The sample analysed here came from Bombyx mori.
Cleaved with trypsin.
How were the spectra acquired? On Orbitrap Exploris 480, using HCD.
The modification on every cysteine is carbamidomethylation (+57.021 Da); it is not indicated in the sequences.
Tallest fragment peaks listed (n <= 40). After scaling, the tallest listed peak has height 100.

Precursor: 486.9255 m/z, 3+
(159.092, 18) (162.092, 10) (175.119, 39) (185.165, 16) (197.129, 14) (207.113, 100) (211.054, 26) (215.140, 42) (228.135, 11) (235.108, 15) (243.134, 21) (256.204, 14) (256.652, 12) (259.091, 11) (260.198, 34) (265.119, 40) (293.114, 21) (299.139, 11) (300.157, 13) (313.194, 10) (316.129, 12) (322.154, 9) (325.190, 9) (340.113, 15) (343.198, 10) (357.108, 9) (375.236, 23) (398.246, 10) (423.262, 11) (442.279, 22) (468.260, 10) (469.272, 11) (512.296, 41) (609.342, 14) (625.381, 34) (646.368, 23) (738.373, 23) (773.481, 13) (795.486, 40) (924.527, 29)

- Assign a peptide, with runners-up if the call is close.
  YEELEGIIHSIR
Certainty: high, 99%

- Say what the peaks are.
  175.119 = y1, 375.236 = y3, 512.296 = y4, 256.652 = y4++, 625.381 = y5, 313.194 = y5++, 795.486 = y7, 398.246 = y7++, 924.527 = y8, 293.114 = b2, 265.119 = a2, 300.157 = internal LEG

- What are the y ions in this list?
  y1, y3, y4, y5, y7 and y8.

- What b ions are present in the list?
  b2.

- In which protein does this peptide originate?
  Eukaryotic translation initiation factor 3 subunit C (eIF3-S8, Q0ZB76), residues 51 to 62 (shared; other genes: 1).